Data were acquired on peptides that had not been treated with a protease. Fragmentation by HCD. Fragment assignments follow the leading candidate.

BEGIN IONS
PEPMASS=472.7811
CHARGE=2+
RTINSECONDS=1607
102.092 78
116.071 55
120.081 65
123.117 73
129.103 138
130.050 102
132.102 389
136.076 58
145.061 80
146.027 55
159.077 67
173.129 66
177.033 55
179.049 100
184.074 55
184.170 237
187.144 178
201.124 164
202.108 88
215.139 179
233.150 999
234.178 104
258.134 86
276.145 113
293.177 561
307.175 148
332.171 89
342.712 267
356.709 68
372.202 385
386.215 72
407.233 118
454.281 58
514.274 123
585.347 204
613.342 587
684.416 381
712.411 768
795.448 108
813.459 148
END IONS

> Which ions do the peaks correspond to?
132.102 [y_1], 159.077 [b_2], 173.129 [internal VT-CO], 201.124 [internal VT], 215.139 [y_2-H2O], 233.150 [y_2], 307.175 [b_6++], 356.709 [b_7++], 386.215 [b_4], 407.233 [b_8++], 514.274 [b_5], 585.347 [a_6], 613.342 [b_6], 684.416 [a_7], 712.411 [b_7], 795.448 [b_8-H2O], 813.459 [b_8]

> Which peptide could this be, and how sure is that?
TGARQVVTL
ID confidence: 0.99
Not ruled out: n/a